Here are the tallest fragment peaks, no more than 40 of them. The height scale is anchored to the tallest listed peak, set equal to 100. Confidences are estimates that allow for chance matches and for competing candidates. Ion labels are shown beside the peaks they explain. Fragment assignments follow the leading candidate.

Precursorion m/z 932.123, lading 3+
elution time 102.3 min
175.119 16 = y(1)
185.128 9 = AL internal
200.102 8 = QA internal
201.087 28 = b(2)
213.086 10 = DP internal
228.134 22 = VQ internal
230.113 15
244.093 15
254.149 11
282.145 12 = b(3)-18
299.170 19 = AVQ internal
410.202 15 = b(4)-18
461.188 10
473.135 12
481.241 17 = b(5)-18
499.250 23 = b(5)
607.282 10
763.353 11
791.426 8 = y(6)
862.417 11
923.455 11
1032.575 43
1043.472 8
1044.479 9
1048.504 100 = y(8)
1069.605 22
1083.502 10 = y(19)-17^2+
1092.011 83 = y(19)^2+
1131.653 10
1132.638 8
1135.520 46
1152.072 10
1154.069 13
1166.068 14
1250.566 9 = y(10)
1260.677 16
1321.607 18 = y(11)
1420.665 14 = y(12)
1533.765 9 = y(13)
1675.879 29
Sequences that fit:
1. EAVQALPPGC[+57.0215]THLVASDPC[+57.0215]PFQMIR | probable
Modified residues: carbamidomethylation on C10 and carbamidomethylation on C19 | Molecular formula: C121H192N34O36S3 | Share of listed intensity explained: 56% | Bonds covered: 10 of 24 | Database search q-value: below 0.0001 | From protein: Glutamine amidotransferase, class-I (SPO1071, Q5LUI3) | Taxon: Ruegeria pomeroyi | Observed mass: 2793.347 Da | Residues whose order the peaks leave open: E1-A2, V3-A5, P7-H12, S16-D17, P18-C19, P20-I24

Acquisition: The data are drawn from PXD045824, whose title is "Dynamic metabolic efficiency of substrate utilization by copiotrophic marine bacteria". Species in the dataset: Alteromonas macleodii and Ruegeria pomeroyi DSS-3. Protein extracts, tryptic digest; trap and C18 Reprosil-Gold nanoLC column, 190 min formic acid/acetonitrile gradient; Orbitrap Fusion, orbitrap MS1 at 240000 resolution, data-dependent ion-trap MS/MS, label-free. Conditions of this sample: strain: DSS-3; material: cells; medium: acetate. Digested with trypsin. Instrument | Orbitrap Fusion.